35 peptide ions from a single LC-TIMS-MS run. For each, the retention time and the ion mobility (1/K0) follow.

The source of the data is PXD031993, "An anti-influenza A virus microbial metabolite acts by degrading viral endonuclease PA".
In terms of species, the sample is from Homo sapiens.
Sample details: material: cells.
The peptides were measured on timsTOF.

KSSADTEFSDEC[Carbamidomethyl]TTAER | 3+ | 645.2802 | 13.1 min | 0.877
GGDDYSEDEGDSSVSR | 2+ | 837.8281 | 10.5 min | 1.027
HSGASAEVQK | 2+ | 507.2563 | 2.6 min | 0.827
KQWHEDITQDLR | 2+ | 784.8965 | 25.0 min | 1.047
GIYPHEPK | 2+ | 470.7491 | 10.5 min | 0.836
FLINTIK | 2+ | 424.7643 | 43.7 min | 0.790
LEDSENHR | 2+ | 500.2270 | 1.9 min | 0.814
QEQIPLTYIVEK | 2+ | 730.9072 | 58.6 min | 1.016
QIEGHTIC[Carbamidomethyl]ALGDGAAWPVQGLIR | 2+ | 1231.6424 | 70.2 min | 1.327
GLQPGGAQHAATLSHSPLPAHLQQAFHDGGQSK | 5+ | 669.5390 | 35.7 min | 0.930
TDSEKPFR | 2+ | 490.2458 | 7.8 min | 0.842
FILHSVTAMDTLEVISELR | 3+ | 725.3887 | 83.1 min | 0.930
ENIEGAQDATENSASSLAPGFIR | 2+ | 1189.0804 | 54.8 min | 1.293
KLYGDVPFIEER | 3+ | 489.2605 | 48.4 min | 0.785
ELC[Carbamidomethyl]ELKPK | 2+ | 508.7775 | 12.5 min | 0.880
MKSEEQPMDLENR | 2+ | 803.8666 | 17.7 min | 1.039
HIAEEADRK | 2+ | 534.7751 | 4.1 min | 0.862
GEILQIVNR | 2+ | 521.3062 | 41.3 min | 0.861
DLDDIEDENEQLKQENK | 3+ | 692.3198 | 29.8 min | 0.857
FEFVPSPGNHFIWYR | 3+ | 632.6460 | 69.5 min | 0.865
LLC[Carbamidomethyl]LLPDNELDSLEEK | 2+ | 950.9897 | 75.5 min | 1.147
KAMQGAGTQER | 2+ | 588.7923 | 5.9 min | 0.879
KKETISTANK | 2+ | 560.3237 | 0.7 min | 0.865
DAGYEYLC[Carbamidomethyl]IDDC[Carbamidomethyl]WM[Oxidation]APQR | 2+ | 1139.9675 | 65.1 min | 1.234
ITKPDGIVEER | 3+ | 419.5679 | 16.4 min | 0.796
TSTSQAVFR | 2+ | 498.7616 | 15.2 min | 0.807
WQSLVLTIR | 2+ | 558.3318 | 61.2 min | 0.895
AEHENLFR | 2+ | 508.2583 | 14.1 min | 0.863
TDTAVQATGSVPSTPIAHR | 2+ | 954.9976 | 26.7 min | 1.154
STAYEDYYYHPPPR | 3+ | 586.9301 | 29.2 min | 0.871
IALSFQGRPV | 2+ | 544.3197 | 47.4 min | 0.875
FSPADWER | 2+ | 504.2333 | 37.9 min | 0.830
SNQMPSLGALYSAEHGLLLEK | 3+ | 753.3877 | 72.4 min | 1.014
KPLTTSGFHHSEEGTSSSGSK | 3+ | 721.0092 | 7.3 min | 0.908
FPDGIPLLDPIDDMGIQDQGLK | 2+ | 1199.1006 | 87.9 min | 1.308